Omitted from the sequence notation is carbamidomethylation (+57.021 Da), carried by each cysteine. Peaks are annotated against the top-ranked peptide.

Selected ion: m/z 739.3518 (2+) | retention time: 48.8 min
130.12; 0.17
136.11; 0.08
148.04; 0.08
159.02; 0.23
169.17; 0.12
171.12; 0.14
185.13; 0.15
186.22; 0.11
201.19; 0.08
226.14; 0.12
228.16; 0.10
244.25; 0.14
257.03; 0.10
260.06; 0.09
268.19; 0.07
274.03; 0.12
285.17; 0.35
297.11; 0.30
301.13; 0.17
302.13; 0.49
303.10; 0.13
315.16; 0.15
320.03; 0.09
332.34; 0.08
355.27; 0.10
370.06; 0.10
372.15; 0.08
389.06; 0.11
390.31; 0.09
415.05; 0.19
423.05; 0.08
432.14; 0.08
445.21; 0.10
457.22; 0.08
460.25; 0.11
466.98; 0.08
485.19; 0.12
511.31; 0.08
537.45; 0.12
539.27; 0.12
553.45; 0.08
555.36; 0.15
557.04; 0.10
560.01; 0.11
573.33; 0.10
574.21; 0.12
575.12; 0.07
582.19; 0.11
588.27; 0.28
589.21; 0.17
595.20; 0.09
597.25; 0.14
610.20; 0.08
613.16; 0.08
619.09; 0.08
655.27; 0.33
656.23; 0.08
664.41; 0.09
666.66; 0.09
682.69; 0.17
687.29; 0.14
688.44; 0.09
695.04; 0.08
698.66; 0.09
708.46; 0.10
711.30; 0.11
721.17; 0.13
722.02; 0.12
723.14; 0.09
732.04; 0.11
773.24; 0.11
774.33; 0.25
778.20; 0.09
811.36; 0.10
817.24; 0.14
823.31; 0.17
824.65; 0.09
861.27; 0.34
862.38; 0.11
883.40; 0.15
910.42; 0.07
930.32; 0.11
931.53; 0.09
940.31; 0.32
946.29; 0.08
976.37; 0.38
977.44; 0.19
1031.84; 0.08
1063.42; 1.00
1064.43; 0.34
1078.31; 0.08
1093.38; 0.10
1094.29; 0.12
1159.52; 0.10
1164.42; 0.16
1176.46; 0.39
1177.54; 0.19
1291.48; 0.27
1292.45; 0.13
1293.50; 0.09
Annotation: 185.13: y1; 460.25: y3; 588.27: y4; 687.29: y5; 774.33: y6; 861.27: y7; 976.37: y8; 1063.42: y9; 1176.46: y10; 1291.48: y11; 302.13: b2; 415.05: b3; 1159.52: y10-NH3; 773.24: b7-H2O; 274.03: a2; 862.38: y7 M+1; 977.44: y8 M+1; 1064.43: y9 M+1; 1177.54: y10 M+1; 1292.45: y11 M+1
Interpretation: WDISDSSVQQFR(+10) [almost certain]
Modifications: a heavy SILAC label on R12
Formula: C58[13C]6H94N14[15N]4O22
Calculated mass: 1476.6873 Da
Precursor error: +1.2 ppm
Order not shown by the fragments: Q10-F11

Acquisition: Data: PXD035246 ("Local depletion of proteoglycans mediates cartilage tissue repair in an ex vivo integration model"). The sample was sourced from Sus scrofa domesticus. Experimental condition: material: articular cartilage explant; medium: SILAC DMEM with 10% dialyzed FBS, heavy arginine and lysine. The digestion used trypsin. Which instrument and fragmentation? Orbitrap Fusion Lumos and HCD. Fragment masses are of low resolution, good to about 0.5 m/z.